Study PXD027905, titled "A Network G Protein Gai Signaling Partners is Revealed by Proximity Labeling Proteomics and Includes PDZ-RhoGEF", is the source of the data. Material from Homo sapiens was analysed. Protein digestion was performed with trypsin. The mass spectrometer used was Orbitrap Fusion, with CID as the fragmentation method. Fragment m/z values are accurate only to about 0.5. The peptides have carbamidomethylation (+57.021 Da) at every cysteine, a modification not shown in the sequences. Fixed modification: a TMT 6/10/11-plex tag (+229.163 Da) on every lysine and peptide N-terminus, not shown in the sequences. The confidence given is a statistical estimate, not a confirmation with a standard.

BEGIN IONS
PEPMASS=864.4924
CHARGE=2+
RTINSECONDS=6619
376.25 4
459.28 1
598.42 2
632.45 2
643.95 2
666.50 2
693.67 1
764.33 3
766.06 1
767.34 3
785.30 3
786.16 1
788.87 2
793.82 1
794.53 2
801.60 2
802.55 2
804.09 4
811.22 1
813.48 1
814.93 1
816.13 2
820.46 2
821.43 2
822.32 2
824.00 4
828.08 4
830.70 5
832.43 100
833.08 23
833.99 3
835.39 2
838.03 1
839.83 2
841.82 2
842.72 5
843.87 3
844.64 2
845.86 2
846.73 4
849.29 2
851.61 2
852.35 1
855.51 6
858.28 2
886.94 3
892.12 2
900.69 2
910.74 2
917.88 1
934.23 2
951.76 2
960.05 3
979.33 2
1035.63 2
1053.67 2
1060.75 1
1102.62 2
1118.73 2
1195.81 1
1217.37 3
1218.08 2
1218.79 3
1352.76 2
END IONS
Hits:
  TGATGFGLTM[Oxidation]AVK (confidence 90%)
Mods: oxidation on M10 | Chemical formula: C71[13C]8H132N16[15N]2O22S | Error: +0.5 ppm | Share of listed intensity explained: 7% | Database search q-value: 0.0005 | Organism: Homo sapiens | Neutral mass: 1726.970 Da | Residues whose order the peaks leave open: T1-F6, G7-L8, T9-V12
Peak assignments:
- y1+, 376.25
- b6+, 764.33
- y5+, 794.53
- parent-H2O++, 855.51
- b12+, 1352.76